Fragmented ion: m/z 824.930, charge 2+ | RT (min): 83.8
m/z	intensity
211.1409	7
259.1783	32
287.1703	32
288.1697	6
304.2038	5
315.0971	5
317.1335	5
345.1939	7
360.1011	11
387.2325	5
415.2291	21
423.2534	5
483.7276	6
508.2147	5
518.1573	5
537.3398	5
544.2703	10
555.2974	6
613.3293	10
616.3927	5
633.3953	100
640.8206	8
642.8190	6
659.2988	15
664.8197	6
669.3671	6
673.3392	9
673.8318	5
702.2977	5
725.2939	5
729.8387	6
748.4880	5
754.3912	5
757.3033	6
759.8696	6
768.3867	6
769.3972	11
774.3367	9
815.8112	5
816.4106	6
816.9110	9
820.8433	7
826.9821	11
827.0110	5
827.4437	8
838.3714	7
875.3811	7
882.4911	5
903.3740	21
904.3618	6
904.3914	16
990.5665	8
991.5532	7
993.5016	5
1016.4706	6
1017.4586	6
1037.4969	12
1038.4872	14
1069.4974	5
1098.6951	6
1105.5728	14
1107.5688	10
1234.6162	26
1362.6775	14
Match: [Delta:H(2)C(2)]-LFQEDDEIPLYLK
Assignment confidence: 85%
Modified residues: an acetaldehyde adduct on the N-terminus
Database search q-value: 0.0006
Protein's organism: Homo sapiens
Matched peaks:
423.25: y3
633.40: y5
990.57: y8
1105.57: y9
1234.62: y10
1362.68: y11
287.17: b2
415.23: b3
544.27: b4
659.30: b5
774.34: b6
903.37: b7
1016.47: b8
673.34: y11-NH3^2+
757.30: b6-NH3
259.18: a2
387.23: a3
875.38: a7
816.41: prec-NH3^2+
360.10: internal EDD
816.91: prec-NH3^2+ M+1

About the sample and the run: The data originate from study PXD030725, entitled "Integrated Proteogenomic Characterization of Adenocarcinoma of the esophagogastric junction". The analysed material came from Homo sapiens. Sample conditions: material: esophagogastric junction tissue. The proteins were cleaved with trypsin. MS instrument: autoflex.